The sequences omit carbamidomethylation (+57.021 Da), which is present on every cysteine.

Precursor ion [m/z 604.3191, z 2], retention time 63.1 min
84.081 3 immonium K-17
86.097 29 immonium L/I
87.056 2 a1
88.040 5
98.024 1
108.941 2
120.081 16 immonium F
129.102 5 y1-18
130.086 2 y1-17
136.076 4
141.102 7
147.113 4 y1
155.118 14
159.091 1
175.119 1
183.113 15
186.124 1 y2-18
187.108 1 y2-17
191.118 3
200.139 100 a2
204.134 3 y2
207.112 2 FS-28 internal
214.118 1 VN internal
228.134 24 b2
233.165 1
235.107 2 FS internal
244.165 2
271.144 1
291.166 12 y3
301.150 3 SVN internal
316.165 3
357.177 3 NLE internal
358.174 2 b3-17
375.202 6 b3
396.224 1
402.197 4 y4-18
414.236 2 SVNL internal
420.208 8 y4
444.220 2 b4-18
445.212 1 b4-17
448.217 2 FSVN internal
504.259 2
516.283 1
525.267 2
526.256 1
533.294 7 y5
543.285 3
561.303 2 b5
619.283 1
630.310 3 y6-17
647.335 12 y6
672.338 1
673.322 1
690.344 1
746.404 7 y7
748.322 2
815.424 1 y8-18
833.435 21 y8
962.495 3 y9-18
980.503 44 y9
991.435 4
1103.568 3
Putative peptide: NIFSVNLESGK (confidence 0.99)
PTMs: none
Elemental formula: C53H86N14O18
Monoisotopic mass: 1206.6245 Da
Matched intensity: 80%
Cleavages seen: 9 of 10
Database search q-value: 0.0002
Species: Segatella baroniae
Neutral mass: 1206.624 Da
Order taken from the database: N1-I2

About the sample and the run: Taxon: Segatella baroniae B14. Sample conditions: strain: B14; material: cells; medium: M2-B. Digest: trypsin. Recorded with HCD fragmentation (instrument: Q Exactive HF).